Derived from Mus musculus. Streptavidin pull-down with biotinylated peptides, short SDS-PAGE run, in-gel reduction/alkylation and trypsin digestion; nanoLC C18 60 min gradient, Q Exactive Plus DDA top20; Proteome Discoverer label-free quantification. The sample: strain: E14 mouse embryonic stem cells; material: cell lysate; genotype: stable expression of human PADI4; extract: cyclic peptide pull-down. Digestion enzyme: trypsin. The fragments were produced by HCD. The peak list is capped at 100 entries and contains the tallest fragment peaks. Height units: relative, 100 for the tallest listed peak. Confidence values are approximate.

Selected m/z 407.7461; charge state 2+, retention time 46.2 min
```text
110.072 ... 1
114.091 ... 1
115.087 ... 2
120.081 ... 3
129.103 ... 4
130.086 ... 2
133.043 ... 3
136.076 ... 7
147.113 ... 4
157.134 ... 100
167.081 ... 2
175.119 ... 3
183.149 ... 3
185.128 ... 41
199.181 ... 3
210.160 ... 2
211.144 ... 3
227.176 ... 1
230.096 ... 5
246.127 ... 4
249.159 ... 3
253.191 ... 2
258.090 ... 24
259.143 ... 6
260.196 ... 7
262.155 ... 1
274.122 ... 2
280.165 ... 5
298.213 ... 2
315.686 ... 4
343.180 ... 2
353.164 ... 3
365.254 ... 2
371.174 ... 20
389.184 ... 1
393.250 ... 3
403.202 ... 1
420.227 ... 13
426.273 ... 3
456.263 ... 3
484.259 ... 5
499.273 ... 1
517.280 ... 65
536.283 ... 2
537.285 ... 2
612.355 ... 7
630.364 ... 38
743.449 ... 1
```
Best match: AILPC[+57.0215]IK
Reliability: uncertain
Alternatives: AIIPC[+57.0215]IK (uncertain)
Observed mass: 813.478 Da
Identified fragments for the first candidate:
y1-18: 129.10
y1-17: 130.09
immonium C(cam): 133.04
y1: 147.11
a2: 157.13
LP-28 internal: 183.15
b2: 185.13
IL-28 internal: 199.18
LP internal: 211.14
IL internal: 227.18
PC[+57.0215]-28 internal: 230.10
C[+57.0215]I-28 internal: 246.13
PC[+57.0215] internal: 258.09
y4(2+): 259.14
y2: 260.20
C[+57.0215]I internal: 274.12
b3: 298.21
y5(2+): 315.69
LPC[+57.0215] internal: 371.17
y3-17: 403.20
y3: 420.23
ILPC[+57.0215] internal: 484.26
y4-18: 499.27
y4: 517.28
b5-18: 537.29
y5: 630.36
y6: 743.45